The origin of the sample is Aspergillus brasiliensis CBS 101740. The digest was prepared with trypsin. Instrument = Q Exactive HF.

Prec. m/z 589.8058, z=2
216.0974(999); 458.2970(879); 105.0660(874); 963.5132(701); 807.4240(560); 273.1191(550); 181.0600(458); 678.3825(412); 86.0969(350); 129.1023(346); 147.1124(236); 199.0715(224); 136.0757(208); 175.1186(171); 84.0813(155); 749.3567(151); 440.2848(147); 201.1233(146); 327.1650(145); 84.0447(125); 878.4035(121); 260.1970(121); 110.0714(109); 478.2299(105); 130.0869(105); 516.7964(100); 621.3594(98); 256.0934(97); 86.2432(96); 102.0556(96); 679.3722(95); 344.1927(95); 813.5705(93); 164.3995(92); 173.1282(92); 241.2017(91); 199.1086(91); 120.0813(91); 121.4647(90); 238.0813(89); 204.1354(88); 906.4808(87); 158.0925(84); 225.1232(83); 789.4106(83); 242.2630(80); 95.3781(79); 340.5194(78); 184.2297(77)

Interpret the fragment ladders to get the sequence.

Converting the precursor at m/z 589.8058 (2+) to neutral mass gives 1177.597 Da.

The y-ion series, read from the C-terminus, with a start of 19.018 (water plus a proton):
y1 147.1124: +128.0946 = K
y2 260.1970: +113.0846 = L/I
y4 458.2970: +198.1000 = a gap consistent with P + T
y5 621.3594: +163.0624 = Y
y6 678.3825: +57.0231 = G
y7 807.4240: +129.0415 = E
y ion 963.5132: +156.0892 = a gap consistent with R, or G + V
From the final y ion to the full peptide (MH+): 215.09 = a gap consistent with N + T, or Q + S

b series | from N-terminus | start H+ (1.007):
b2 216.0974: +215.0901 = a gap consistent with N + T, or Q + S
b3 273.1191: +57.0217 = G

The complement of y 807.4240 lies 99.07 from b 273.1191: V

From these steps alone: <gap 215.0901>GVEGY<gap 198.1000>LK. Read L as L or I.

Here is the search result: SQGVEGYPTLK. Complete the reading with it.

SQ weighs 215.091, for the gap of 215.0901.
PT weighs 198.100, for the gap of 198.1000.
Whole peptide: calculated 1177.598 Da, measured 1177.597.

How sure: 99%
Matched peaks:
84.0447: immonium E-H2O
84.0813: immonium K-NH3
86.0969: immonium L/I
102.0556: immonium E
129.1023: y1-H2O
130.0869: y1-NH3
136.0757: immonium Y
147.1124: y1
199.0715: b2-NH3
199.1086: int PT
216.0974: b2
256.0934: b3-NH3
260.1970: y2
273.1191: b3
440.2848: y4-H2O
458.2970: y4
621.3594: y5
678.3825: y6
789.4106: y7-H2O
807.4240: y7
963.5132: y9